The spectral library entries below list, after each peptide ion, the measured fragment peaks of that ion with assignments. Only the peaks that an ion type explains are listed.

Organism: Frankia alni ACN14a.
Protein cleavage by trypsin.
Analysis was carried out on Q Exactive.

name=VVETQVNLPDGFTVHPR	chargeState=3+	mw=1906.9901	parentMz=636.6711
[171.149,627] "a2"
[173.128,42] "internal TV-CO"
[175.119,95] "y1"
[183.113,55] "internal TV-H2O"
[185.092,66] "internal PD-CO"
[199.144,304] "b2"
[200.139,129] "internal QV-CO"
[201.123,48] "internal TV"
[212.104,43] "internal TQ-H2O"
[213.087,130] "internal PD"
[214.119,106] "internal VN"
[228.135,64] "internal QV"
[229.118,50] "internal VE"
[230.113,221] "internal TQ"
[272.172,280] "y2"
[327.203,40] "internal VNL"
[328.185,75] "b3"
[329.183,49] "internal TQV"
[341.146,179] "internal ETQ-H2O"
[342.177,35] "internal QVN"
[359.155,72] "internal ETQ"
[409.231,166] "y3"
[440.214,71] "internal NLPD"
[458.224,57] "internal VETQ"
[504.259,55] "y9-H2O^2"
[508.304,67] "y4"
[513.262,282] "y9^2"
[539.288,53] "b5-H2O"
[557.292,62] "b5"
[569.806,58] "y10^2"
[609.348,180] "y5"
[756.415,76] "y6"
[813.438,301] "y7"
[928.467,140] "y8"
[1025.517,999] "y9"
[1138.602,101] "y10"
[1252.646,139] "y11"
[1351.713,50] "y12"
Probability correct: 0.99

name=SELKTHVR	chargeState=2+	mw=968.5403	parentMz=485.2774
[84.081,81] "imm. K-NH3"
[86.097,293] "imm. L/I"
[112.087,27] "imm. R-NH3"
[175.119,395] "y1"
[189.087,463] "a2"
[217.082,855] "b2"
[239.114,27] "internal TH"
[242.187,201] "internal LK"
[274.187,64] "y2"
[320.698,169] "y5^2"
[330.166,35] "b3"
[368.235,127] "y6-H2O^2"
[377.240,407] "y6^2"
[411.247,269] "y3"
[432.754,123] "y7-H2O^2"
[441.760,21] "y7^2"
[458.262,60] "b4"
[494.285,107] "y4-H2O"
[495.268,33] "y4-NH3"
[512.294,999] "y4"
[622.376,32] "y5-H2O"
[640.390,608] "y5"
[753.472,396] "y6"
[795.438,24] "b7"
Probability correct: 0.99

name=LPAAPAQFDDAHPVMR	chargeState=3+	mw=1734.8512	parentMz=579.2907
[120.081,109] "imm. F"
[175.119,361] "y1"
[183.149,210] "a2"
[211.144,232] "b2"
[240.134,589] "internal PAA"
[282.181,238] "b3"
[297.156,293] "internal PAQ"
[311.172,102] "internal AAPA"
[325.224,101] "a4"
[353.217,107] "b4"
[502.281,999] "y4"
[541.597,115] "y15^3"
[544.251,107] "y9^2"
[559.250,89] "internal PAQFD"
[599.770,184] "y10-NH3^2"
[608.279,126] "y10^2"
[639.337,196] "y5"
[643.801,156] "y11^2"
[692.327,648] "y12^2"
[710.375,208] "y6"
[727.846,145] "y13^2"
[825.400,180] "y7"
[940.429,248] "y8"
[1087.499,315] "y9"
[1215.546,78] "y10"
[1286.593,106] "y11"
Probability correct: 0.99

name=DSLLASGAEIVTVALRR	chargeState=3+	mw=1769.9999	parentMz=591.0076
[129.065,41] "internal GA"
[143.118,62] "internal VA-CO"
[157.134,130] "internal LA-CO"
[171.113,39] "internal VA"
[173.129,68] "internal SL-CO"
[175.072,86] "a2"
[175.119,247] "y1"
[185.056,42] "b2-H2O"
[185.128,70] "internal LA"
[199.180,82] "internal LL-CO"
[201.124,74] "internal SL"
[203.067,109] "b2"
[216.098,31] "internal ASG"
[227.176,39] "internal LL"
[298.140,328] "b3-H2O"
[316.150,162] "b3"
[429.236,45] "b4"
[464.306,55] "y8^2"
[592.861,152] "y11^2"
[636.375,471] "y12^2"
[662.888,48] "y13-H2O^2"
[671.894,999] "y13^2"
[698.428,51] "y6-NH3"
[715.456,37] "y6"
[728.437,576] "y14^2"
[784.977,91] "y15^2"
[797.506,63] "y7-NH3"
Probability correct: 0.99